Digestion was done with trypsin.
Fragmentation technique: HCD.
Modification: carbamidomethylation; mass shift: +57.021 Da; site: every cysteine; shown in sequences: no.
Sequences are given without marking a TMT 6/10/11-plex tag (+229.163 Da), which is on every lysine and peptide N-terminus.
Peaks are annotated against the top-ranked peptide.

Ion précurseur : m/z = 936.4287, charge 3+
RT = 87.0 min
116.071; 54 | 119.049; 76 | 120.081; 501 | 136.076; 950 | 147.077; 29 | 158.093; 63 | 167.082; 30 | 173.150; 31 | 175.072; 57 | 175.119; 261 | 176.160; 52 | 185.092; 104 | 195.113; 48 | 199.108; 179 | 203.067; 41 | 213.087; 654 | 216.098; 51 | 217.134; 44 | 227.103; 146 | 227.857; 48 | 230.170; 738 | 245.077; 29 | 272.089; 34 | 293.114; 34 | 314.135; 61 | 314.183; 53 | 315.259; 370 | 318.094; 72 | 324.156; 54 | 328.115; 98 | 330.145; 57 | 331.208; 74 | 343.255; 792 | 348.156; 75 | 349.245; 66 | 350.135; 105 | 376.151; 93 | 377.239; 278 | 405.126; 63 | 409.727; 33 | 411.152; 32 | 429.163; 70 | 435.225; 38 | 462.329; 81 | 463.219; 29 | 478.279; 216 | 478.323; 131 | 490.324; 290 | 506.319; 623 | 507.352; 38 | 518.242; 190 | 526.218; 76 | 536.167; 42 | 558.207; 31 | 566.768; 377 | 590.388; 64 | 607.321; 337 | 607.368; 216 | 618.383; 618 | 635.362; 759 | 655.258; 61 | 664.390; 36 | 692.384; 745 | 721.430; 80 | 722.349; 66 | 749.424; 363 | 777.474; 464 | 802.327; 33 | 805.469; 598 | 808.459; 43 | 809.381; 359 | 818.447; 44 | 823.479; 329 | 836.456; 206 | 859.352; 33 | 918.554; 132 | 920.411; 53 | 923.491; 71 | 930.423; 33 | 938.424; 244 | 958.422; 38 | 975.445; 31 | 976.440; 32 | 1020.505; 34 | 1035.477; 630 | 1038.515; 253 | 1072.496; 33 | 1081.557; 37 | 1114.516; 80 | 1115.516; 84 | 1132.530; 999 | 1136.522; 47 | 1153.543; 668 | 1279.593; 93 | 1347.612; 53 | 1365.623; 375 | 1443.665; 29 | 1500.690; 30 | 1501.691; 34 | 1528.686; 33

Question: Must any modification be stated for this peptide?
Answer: No, there is none to report.

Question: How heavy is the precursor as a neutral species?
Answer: Mass (neutral) 2806.264 Da, computed as (m/z − 1.00728) × 3.

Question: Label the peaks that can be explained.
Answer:
ion	m/z
y1	175.12
y3	331.21
y4	478.28
y5	607.32
y6	722.35
y7	809.38
y8	938.42
y9	1035.48
y9++	518.24
y10	1132.53
y10++	566.77
y11	1279.59
b1	377.24
b2	490.32
b3	618.38
b4	749.42
b5	836.46
b6	923.49
b7	1038.52
b8	1153.54
b10	1365.62
b11	1528.69
y1-NH3	158.09
y3-NH3	314.18
y8-H2O	920.41
y10-H2O	1114.52
b5-H2O	818.45
b7-H2O	1020.51
b8-NH3	1136.52
b10-H2O	1347.61
a1	349.25
a2	462.33
a3	590.39
a4	721.43
a5	808.46
a11	1500.69
p-H2O+++	930.42
internal SS-CO	147.08
internal SS	175.07
internal DP-CO	185.09
internal PP	195.11
internal PE-CO	199.11
internal SD	203.07
internal DP	213.09
internal PE	227.10
internal DE	245.08
internal PES	314.14
internal SDD	318.09
internal PPE	324.16
internal DDP	328.12
internal PDY	376.15
internal SSDD	405.13
internal PESD	429.16
internal PPESD	526.22
internal PESDE	558.21
internal PPESDE	655.26
imm. F	120.08
imm. Y	136.08
tag ion	230.17
y10-H2O isotope	1115.52
a11 isotope	1501.69

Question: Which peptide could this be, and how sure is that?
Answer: FLQMSSDDPDYFPPESDEFGVR
Match confidence: very strong
Could also be: -

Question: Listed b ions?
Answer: b1, b2, b3, b4, b5, b6, b7, b8, b10 and b11.

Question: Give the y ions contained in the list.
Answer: y1, y3, y4, y5, y6, y7, y8, y9, y10 and y11.

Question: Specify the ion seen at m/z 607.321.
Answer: m/z 607.321: y5, the last 5 residues (EFGVR), charge 1+.